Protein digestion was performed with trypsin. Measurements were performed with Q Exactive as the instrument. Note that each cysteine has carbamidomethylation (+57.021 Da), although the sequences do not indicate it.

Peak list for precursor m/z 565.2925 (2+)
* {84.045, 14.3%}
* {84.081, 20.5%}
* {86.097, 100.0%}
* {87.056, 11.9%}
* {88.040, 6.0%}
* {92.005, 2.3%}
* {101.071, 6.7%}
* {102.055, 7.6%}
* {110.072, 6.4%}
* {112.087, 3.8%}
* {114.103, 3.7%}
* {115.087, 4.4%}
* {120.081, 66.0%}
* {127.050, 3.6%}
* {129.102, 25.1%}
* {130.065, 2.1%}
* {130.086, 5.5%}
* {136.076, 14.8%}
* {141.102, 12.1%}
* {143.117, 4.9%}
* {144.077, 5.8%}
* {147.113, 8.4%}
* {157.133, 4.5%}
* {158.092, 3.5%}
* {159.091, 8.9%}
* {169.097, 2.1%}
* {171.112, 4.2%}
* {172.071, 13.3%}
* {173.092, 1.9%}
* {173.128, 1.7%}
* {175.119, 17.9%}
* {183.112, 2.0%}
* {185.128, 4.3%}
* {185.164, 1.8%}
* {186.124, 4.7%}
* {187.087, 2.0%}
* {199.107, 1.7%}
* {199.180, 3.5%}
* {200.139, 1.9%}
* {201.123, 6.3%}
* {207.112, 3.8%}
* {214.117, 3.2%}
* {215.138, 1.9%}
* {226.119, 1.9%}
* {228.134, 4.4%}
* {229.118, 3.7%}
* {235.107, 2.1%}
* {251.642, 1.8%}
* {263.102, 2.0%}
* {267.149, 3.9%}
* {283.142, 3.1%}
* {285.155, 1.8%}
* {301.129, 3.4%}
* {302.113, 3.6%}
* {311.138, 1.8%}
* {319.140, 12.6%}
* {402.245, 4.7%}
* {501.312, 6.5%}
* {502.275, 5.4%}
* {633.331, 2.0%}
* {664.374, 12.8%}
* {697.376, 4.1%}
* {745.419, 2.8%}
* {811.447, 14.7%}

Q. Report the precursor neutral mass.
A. From (m/z − 1.00728) × 2 we get 1128.570 Da.

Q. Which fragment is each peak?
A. y1 +R at 175.119; y3 +LN at 402.245; y4 +V at 501.312; y5 +Y at 664.374; y6 +F at 811.447; b2 +NG at 172.071; b3 +F at 319.140; y1-17 at 158.092; b3-18 at 301.129; b3-17 at 302.113; a1 at 87.056; a2 at 144.077; internal LN-28 at 200.139; internal LN at 228.134; internal FY-28 at 283.142; internal FY at 311.138; imm(L/I) at 86.097; imm(R-17) at 112.087; imm(F) at 120.081; imm(Y) at 136.076

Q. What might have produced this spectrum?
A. NGFFYVLNR
Confidence: high
Lower-ranked matches: -